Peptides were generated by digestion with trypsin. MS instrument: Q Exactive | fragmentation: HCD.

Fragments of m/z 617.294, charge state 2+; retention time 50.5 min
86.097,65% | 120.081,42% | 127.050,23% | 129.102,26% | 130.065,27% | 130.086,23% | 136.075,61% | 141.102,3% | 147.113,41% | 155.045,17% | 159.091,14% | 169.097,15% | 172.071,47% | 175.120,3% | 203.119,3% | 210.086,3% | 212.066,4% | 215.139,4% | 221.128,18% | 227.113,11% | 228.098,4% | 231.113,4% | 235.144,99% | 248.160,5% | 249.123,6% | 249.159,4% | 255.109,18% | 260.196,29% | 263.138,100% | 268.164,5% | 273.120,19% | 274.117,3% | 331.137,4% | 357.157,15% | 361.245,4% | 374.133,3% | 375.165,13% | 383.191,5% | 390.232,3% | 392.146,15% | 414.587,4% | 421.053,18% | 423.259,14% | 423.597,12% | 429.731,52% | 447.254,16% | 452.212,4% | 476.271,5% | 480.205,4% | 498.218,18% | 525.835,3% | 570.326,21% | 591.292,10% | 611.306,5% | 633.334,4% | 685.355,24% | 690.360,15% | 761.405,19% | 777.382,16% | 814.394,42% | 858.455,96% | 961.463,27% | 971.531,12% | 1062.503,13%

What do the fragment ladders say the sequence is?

Precursor (2+) at m/z 617.294: neutral mass 1232.573 Da.

In the y series, reading runs from the C-terminus and begins at water plus a proton (19.018):
y1 147.113: +128.095 = K
y2 260.196: +113.083 = L/I
y3 423.259: +163.063 = Y
y4 570.326: +147.067 = F
y5 685.355: +115.029 = D
y6 814.394: +129.039 = E
y7 961.463: +147.069 = F
y8 1062.503: +101.040 = T
Step from the last y ion to MH+: 171.08 = a gap that may be G + N (this step gives no order)

b ladder (N-terminus first), start = proton (1.007):
b2 172.071: +171.064 = a gap that may be G + N (this step gives no order)
b3 273.120: +101.049 = T

What the steps support is [171.064 Da]TFEDFYLK; they leave the rest open. I and L are not distinguished.

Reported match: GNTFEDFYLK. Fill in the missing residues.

- GN: calculated 171.064, observed 171.064
Peptide mass: 1232.571 Da (calculated).

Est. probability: 0.99
Fragment ions:
  147.113 y1
  260.196 y2
  423.259 y3
  570.326 y4
  685.355 y5
  814.394 y6
  961.463 y7
  1062.503 y8
  172.071 b2
  273.120 b3
  129.102 y1-H2O
  130.086 y1-NH3
  155.045 b2-NH3
  255.109 b3-H2O
  374.133 int. FED-H2O
  392.146 int. FED
  86.097 imm. L/I
  120.081 imm. F
  136.075 imm. Y